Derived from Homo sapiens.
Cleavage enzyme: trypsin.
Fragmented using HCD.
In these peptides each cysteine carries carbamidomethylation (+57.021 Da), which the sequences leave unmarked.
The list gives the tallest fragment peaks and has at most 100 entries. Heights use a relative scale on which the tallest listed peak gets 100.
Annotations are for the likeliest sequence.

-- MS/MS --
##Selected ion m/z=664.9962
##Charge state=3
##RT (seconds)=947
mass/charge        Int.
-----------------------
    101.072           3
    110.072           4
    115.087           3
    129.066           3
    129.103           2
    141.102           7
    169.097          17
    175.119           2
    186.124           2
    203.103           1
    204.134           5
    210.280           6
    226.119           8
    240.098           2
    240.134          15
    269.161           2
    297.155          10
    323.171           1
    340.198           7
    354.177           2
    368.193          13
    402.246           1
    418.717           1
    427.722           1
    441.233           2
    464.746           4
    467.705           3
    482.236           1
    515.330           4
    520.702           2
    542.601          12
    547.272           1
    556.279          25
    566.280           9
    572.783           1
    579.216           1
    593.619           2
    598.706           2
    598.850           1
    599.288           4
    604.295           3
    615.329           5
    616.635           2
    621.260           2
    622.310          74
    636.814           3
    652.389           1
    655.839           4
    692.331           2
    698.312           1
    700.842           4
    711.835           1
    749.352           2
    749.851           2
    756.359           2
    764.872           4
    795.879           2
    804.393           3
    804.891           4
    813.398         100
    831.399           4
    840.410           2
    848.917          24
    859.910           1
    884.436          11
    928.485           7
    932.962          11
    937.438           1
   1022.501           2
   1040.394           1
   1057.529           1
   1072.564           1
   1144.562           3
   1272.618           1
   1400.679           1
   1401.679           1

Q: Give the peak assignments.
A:
101.072 → a(2)+
129.066 → b(2)+
129.103 → y(1)-H2O+
141.102 → internal-AP-CO
169.097 → internal-AP
186.124 → y(2)-H2O+
204.134 → y(2)+
226.119 → b(3)+
240.134 → internal-APA
269.161 → a(4)+
297.155 → b(4)+
340.198 → a(5)+
354.177 → internal-PQQ
368.193 → b(5)+
464.746 → y(9)++
482.236 → internal-PQQQ
572.783 → y(11)++
604.295 → y(6)+
622.310 → y(18)+++
636.814 → y(12)++
692.331 → y(13)-NH3++
698.312 → internal-PQQQSE
700.842 → y(13)++
756.359 → y(14)-NH3++
764.872 → y(14)++
804.393 → y(15)-H2O++
804.891 → y(15)-NH3++
813.398 → y(15)++
840.410 → y(16)-NH3++
848.917 → y(16)++
884.436 → y(17)++
928.485 → y(9)+
932.962 → y(18)++
1057.529 → y(10)+
1144.562 → y(11)+
1272.618 → y(12)+
1400.679 → y(13)+
1401.679 → y(13)+ isotope

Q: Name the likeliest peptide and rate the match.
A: GAPAAPQQQSEPARPSSEGK, near certain